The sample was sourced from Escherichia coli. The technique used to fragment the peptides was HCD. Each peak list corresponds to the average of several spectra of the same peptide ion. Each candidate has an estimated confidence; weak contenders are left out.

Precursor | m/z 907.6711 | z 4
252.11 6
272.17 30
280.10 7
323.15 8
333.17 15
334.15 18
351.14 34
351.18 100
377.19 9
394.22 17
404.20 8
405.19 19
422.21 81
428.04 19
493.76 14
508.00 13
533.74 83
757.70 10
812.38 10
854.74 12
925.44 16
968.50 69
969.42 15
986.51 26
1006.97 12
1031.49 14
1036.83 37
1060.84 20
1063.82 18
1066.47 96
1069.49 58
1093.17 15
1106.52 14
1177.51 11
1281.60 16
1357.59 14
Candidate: VNHAPANAQEHEAARPSPQHQYQPPYAS[+79.9663]AQPR
Chance of being right: 55%
Peak annotations: 252.11 is int(NH); 272.17 is y2; 323.15 is int(NHA); 333.17 is b3-H2O; 334.15 is b3-NH3; 351.18 is b3; 377.19 is int(HAPA); 394.22 is a4; 404.20 is b4-H2O; 405.19 is b4-NH3; 422.21 is b4; 533.74 is y9^2; 757.70 is b21^3; 854.74 is b23^3; 968.50 is y9-H3PO4; 969.42 is y8; 1066.47 is y9; 1069.49 is y28^3; 1093.17 is y29^3; 1177.51 is y10-NH3; 1281.60 is b23^2; 1357.59 is y11